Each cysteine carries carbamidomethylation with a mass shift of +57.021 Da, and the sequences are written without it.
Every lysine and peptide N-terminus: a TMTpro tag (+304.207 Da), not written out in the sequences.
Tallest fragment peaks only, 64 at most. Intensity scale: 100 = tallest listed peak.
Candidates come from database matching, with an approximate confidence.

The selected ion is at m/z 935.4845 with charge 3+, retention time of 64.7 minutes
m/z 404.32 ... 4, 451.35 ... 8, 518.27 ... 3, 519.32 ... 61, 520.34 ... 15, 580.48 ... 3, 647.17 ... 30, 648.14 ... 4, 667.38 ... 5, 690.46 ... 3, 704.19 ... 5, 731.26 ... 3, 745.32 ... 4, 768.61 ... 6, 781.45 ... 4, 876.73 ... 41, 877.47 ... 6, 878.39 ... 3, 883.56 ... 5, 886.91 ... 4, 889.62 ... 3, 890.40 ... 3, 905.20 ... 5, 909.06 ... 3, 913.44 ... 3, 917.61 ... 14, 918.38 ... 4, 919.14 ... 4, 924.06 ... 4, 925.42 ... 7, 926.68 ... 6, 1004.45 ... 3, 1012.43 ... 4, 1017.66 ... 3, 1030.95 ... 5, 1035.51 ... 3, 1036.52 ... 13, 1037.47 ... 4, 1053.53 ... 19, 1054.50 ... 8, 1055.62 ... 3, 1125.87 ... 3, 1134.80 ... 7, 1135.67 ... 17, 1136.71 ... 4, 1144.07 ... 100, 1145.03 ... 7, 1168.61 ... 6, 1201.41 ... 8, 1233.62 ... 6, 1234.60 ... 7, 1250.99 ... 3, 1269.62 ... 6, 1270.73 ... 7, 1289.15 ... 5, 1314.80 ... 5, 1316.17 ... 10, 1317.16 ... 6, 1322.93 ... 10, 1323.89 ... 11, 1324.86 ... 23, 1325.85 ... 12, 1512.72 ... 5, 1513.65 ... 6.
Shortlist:
* VDPEKDNETDQGSNSEK (confidence 99%)
Modifications: only the fixed ones
Calculated mass: 2803.4293 Da
Precursor error: +0.8 ppm
Explained intensity: 58%
Backbone bonds with an ion: 12 of 16
Protein's organism: Homo sapiens
Observed mass: 2803.432 Da
Order taken from the database: P3-E4, K5-D6, N7-E8, G12-S13
Peaks accounted for:
1144.07,y15 2+
519.32,b2
876.73,b10 2+
647.17,b6 2+
1053.53,y7
520.34,b2 M+1
1036.52,y7-NH3
451.35,y1
1054.50,y7 M+1
925.42,y6
1513.65,y11 M+1
1269.62,y9
768.61,b8 2+
1168.61,y8
667.38,y3
1512.72,y11
781.45,y4
1037.47,y7-NH3 M+1
404.32,b1
745.32,b4
580.48,y2
1035.51,y7-H2O

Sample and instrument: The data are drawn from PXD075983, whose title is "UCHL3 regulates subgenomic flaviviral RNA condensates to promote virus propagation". This one is from Homo sapiens. The study asks which host proteins associate with Zika virus subgenomic flaviviral RNA (sfRNA) during infection. HEK293 cells expressing a BoxB-tagged sfRNA or a control RNA motif together with the BASU biotin ligase were infected with Zika virus or mock-infected, and biotinylated proteins were captured on streptavidin and quantified by isobaric-labelled LC-MS/MS. Experimental condition: strain: HEK293; material: streptavidin pulldown of cell lysate; extract: biotinylated proteins (BASU proximity labelling, streptavidin enrichment); mixed conditions: ZIKV sfRNA-BoxB or control RNA motif, Zika virus or mock infection. Protease used: trypsin. The mass spectrometer used was Q Exactive HF, with CID as the fragmentation method. Expect fragment mass errors of up to 0.5 m/z.